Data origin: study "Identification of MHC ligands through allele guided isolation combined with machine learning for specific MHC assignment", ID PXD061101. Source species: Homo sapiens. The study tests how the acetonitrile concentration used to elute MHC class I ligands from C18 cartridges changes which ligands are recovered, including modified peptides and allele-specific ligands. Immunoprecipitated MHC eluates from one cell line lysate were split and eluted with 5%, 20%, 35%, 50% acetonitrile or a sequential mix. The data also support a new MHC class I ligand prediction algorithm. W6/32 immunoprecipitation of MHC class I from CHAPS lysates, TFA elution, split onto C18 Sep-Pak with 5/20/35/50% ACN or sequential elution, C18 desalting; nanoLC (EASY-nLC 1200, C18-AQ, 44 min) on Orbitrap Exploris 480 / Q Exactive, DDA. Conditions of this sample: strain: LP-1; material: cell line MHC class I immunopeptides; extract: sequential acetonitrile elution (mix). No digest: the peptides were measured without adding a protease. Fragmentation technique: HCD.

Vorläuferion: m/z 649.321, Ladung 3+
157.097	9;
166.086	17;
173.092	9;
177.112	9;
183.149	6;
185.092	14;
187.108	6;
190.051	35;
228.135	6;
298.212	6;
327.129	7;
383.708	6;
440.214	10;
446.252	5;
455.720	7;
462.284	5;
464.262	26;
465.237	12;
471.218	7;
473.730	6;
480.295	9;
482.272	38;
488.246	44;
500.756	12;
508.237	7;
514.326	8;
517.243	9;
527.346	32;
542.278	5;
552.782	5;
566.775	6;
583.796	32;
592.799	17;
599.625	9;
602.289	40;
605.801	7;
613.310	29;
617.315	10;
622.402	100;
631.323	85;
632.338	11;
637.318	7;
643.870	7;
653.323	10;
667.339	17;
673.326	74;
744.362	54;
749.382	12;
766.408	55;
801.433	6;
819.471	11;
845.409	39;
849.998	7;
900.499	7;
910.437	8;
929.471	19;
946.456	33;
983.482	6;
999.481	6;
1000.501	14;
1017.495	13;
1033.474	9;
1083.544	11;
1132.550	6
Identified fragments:
y4+: 488.246
y5+ +N: 602.289
y6+ +A: 673.326
y7+ +A: 744.362
y8+ +T: 845.409
y9+ +T: 946.456
y9++: 473.730
y10+ +A: 1017.495
b4+: 440.214
b6+ +IN: 667.339
b7+ +V: 766.408
b8+ +Y: 929.471
b9+ +A: 1000.501
y4-NH3+: 471.218
y10-H2O+: 999.481
b7-NH3+: 749.382
b9-NH3+: 983.482
b10-H2O+: 1083.544
a2+: 183.149
int. AT: 173.092
int. NI: 228.135
int. PDN: 327.129
int. PDNINV: 653.323
Leading candidate: LPDNINVYATTAANPRES [90%]
Modified residues: none
Elemental formula: C83H132N24O30
Matched intensity: 43%
Cleavages seen: 10 of 17
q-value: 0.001
Organism: Homo sapiens
Precursor neutral mass: 1944.941 Da